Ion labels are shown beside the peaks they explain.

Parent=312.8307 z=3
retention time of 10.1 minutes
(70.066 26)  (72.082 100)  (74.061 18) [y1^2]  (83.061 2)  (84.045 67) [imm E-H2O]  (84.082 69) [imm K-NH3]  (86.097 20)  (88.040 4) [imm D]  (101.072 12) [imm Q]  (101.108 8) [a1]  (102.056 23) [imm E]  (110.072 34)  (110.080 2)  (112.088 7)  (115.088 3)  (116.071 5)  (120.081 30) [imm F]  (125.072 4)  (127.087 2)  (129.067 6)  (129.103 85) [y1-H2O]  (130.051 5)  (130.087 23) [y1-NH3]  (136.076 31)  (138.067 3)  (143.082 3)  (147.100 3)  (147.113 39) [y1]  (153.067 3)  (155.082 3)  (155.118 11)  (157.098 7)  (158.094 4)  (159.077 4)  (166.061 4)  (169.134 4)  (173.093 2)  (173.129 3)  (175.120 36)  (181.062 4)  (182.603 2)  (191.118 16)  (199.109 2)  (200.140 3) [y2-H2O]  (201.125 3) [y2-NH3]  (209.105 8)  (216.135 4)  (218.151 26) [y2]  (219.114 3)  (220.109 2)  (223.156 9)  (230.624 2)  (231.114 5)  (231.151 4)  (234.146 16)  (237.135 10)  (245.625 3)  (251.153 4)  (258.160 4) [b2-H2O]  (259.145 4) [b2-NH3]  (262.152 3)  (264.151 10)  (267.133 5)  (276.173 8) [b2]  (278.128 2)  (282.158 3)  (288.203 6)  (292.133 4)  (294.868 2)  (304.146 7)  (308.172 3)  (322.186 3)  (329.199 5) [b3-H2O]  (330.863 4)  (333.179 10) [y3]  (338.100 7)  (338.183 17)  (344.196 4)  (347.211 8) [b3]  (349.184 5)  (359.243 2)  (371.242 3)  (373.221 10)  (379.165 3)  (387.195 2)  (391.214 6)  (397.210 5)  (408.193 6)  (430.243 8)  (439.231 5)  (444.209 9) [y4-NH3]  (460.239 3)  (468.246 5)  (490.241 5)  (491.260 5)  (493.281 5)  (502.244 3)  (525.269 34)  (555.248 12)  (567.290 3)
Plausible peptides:
1. KFAEQDAK [good]
Mods: none
Molecular formula: C41H65N11O14
Intensity explained: 42%
Bonds covered: 5 of 7
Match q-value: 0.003
Protein's organism: Homo sapiens
Precursor neutral mass: 935.470 Da

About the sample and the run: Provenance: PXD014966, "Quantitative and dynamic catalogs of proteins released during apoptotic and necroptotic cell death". The analysed material came from Homo sapiens. Conditions of this sample: time: 7 h; method: label-free. The protein sample was treated with trypsin for digestion. Fragmentation was carried out by HCD.